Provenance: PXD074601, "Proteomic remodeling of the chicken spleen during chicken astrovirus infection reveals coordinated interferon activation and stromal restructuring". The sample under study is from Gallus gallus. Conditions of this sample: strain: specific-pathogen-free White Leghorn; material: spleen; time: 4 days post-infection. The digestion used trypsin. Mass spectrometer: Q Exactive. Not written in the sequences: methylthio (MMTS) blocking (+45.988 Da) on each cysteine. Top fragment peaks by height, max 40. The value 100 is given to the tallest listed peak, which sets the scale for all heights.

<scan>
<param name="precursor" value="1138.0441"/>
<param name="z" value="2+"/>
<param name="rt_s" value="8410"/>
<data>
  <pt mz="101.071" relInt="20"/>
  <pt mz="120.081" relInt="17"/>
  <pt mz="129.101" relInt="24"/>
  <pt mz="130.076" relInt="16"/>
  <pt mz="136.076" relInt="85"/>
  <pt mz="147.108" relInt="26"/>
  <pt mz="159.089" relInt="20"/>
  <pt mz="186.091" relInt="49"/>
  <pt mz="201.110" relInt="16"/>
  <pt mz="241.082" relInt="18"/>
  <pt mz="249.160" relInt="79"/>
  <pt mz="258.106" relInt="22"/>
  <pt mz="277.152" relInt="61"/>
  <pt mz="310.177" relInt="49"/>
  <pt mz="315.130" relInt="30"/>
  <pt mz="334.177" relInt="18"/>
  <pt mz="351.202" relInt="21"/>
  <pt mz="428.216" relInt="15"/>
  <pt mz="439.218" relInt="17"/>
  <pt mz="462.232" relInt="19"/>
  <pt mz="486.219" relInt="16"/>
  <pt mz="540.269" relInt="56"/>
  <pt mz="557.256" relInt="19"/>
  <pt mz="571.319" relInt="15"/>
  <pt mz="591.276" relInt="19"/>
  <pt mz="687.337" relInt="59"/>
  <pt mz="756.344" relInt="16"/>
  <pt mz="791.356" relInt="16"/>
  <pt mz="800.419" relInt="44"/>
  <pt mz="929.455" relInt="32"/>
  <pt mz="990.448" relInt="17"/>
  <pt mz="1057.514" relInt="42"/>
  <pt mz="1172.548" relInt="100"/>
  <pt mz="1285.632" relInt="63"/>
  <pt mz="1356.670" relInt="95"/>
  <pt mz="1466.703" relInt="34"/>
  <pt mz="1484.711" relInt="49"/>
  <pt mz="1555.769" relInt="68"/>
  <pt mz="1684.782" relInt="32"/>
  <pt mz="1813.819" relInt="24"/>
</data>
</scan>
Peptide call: YLGQEEAQAIDQELFTEYK
Estimated confidence: 0.99
Calculated mass: 2274.0692 Da
Matched intensity: 85%
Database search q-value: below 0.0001
Protein match: NAD(P)H-hydrate epimerase (APOA1BP, A0A8V1AJ89)
Residues: 62-80
Organism: Gallus gallus
Order not fixed by the main ion series: Y1-L2, Y18-K19
Peaks accounted for:
* 101.071 = imm(Q)
* 120.081 = imm(F)
* 129.101 = y1-H2O
* 136.076 = imm(Y)
* 249.160 = a2
* 258.106 = int. QE
* 277.152 = b2
* 310.177 = y2
* 315.130 = int. GQE
* 334.177 = b3
* 428.216 = int. LGQE
* 439.218 = y3
* 462.232 = b4
* 486.219 = int. IDQE
* 540.269 = y4
* 591.276 = b5
* 687.337 = y5
* 791.356 = b7
* 800.419 = y6
* 929.455 = y7
* 990.448 = b9
* 1057.514 = y8
* 1172.548 = y9
* 1285.632 = y10
* 1356.670 = y11
* 1466.703 = y12-H2O
* 1484.711 = y12
* 1555.769 = y13
* 1684.782 = y14
* 1813.819 = y15